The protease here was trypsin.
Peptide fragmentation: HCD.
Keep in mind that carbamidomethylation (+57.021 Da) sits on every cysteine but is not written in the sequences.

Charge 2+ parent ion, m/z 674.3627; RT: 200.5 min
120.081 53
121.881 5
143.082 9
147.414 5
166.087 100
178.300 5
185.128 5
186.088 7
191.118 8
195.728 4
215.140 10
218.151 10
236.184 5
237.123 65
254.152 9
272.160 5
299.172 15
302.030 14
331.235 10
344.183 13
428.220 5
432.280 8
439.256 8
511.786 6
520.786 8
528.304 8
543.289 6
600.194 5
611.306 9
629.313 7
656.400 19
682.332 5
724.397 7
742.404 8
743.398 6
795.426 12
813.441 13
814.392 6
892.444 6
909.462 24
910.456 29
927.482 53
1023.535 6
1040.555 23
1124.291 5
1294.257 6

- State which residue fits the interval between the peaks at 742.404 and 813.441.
  Difference 71.037, in line with alanine (A) (residue mass 71.037).

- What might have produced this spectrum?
  #1 LGTVEELANLAAF, probability 99%

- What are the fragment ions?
  120.081 -> imm(F), 143.082 -> int. AA, 166.087 -> y1, 185.128 -> int. LA, 186.088 -> int. AN, 237.123 -> y2, 254.152 -> b3-H2O, 272.160 -> b3, 299.172 -> int. LAN, 611.306 -> b6-H2O, 629.313 -> b6, 724.397 -> b7-H2O, 742.404 -> b7, 795.426 -> b8-H2O, 813.441 -> b8, 909.462 -> b9-H2O, 910.456 -> b9-NH3, 927.482 -> b9, 1023.535 -> b10-NH3, 1040.555 -> b10